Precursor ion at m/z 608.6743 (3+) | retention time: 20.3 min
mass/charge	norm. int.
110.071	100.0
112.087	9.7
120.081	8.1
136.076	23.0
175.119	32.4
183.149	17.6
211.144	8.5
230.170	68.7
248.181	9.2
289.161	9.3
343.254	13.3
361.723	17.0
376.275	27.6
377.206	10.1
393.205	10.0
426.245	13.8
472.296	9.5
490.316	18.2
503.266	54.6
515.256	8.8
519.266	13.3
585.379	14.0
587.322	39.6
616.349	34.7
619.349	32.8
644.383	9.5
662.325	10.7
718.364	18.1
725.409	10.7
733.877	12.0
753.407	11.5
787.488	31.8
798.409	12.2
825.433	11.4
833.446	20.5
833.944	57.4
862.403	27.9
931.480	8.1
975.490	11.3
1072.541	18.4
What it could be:
1. (+229.16)-LEDMYRPTVNK(+229.16): confident
Modified residues: a TMT 6/10/11-plex tag on the N-terminus and a TMT 6/10/11-plex tag on K11
Elemental formula: C75[13C]8H136N18[15N]2O23S
Calculated mass: 1823.0017 Da
Mass error: -0.3 ppm
Intensity explained: 35%
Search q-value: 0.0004
Source protein: WD repeat-containing protein 91 (WDR91, Q5ZLL7)
Neutral mass: 1823.001 Da
Stretches of unproven order: Y5-R6, P7-V9
Fragment annotation:
R-NH3 immonium: 112.087
Y immonium: 136.076
cleaved tag: 230.170
b1: 343.254
y1: 376.275
b2: 472.296
y2: 490.316
b6^2: 519.266
b3: 587.322
y8^2: 619.349
b4: 718.364
y5: 787.488

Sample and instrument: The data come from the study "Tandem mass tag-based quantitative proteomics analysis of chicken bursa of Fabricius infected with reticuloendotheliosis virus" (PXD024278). The analysed material came from Gallus gallus. Protein cleavage by trypsin. Instrument = Q Exactive Plus; fragmentation = HCD.